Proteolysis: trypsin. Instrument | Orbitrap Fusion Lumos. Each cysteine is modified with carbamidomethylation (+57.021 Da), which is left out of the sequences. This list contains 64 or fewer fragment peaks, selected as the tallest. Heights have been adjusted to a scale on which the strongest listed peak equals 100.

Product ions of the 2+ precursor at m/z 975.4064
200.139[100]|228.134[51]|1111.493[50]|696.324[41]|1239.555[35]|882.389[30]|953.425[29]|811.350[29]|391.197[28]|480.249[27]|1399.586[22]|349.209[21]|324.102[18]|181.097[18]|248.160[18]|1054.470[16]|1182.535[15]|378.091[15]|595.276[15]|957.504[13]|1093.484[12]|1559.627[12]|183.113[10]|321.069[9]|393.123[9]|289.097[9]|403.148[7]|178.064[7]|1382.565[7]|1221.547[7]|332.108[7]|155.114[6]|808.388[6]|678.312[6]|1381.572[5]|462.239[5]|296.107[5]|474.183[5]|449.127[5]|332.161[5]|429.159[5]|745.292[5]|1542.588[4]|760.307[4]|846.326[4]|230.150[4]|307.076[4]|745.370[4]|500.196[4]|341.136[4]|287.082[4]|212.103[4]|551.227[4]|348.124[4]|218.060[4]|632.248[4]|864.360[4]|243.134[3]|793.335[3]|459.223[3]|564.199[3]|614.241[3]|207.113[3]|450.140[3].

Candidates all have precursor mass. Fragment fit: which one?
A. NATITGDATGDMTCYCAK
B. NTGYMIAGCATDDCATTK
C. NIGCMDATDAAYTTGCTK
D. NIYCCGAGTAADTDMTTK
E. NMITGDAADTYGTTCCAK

(D)

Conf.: high, 99%
Ions assigned: y2 248.160 | y3 349.209 | y4 480.249 | y5 595.276 | y6 696.324 | y7 811.350 | y8 882.389 | y9 953.425 | y10 1054.470 | y11 1111.493 | y12 1182.535 | y13 1239.555 | y14 1399.586 | y15 1559.627 | b2 228.134 | b3 391.197 | b4 551.227 | y2-18 230.150 | y4-18 462.239 | y6-18 678.312 | y7-18 793.335 | y11-18 1093.484 | y13-18 1221.547 | y14-18 1381.572 | y14-17 1382.565 | y15-17 1542.588 | a2 200.139 | internal CG 218.060 | internal CGA 289.097 | internal YC-28 296.107 | internal CC 321.069 | internal YC 324.102 | internal DTD 332.108 | internal TDM 348.124 | internal CCG 378.091 | internal ADTD 403.148 | internal CCGA 449.127